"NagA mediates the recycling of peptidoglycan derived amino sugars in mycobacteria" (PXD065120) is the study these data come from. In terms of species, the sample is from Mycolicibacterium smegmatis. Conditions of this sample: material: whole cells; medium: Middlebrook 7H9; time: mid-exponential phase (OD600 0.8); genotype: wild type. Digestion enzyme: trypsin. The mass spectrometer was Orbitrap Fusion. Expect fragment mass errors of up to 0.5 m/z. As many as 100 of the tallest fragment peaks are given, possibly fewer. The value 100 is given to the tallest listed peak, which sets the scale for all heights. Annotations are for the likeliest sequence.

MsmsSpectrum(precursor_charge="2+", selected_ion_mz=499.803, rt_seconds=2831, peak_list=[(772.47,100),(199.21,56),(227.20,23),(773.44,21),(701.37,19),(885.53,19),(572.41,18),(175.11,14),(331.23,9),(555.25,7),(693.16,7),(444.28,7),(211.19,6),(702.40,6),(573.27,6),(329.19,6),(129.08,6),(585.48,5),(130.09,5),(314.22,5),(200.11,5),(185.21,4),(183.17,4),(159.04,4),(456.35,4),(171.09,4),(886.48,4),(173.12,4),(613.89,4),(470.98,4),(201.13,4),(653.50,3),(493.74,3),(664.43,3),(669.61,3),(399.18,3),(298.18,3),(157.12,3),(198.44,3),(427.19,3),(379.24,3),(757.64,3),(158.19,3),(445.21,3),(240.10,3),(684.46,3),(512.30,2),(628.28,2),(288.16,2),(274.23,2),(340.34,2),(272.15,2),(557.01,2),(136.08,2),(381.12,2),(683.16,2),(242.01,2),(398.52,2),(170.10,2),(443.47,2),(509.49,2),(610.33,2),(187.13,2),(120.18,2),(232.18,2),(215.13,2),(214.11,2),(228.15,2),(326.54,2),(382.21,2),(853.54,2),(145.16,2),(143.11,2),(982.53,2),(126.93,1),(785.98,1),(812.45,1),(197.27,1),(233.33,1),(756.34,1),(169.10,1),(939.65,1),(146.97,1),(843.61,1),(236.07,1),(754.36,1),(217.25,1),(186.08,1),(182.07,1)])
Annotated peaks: 175.11 (y1 +R), 274.23 (y2 +V), 331.23 (y3 +G), 444.28 (y4 +L), 572.41 (y5 +Q), 701.37 (y6 +E), 772.47 (y7 +A), 885.53 (y8 +L), 227.20 (b2 +LL), 298.18 (b3 +A), 157.12 (y1-18), 314.22 (y3-17), 684.46 (y6-17), 199.21 (a2), 445.21 (y4 M+1), 573.27 (y5 M+1), 702.40 (y6 M+1), 773.44 (y7 M+1), 886.48 (y8 M+1)
Suggested sequence: LLAEQLGVR [secure]
PTMs: none
Chemical formula: C44H79N13O13
Calculated monoisotopic mass: 997.5920 Da
Backbone bonds with an ion: 8 of 8
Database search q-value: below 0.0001
Protein match: Conserved hypothetical alanine and leucine rich protein (MSMEI_2678, I7G7B0)
Species: Mycolicibacterium smegmatis
Measured neutral mass: 997.591 Da
Residues whose order the peaks leave open: none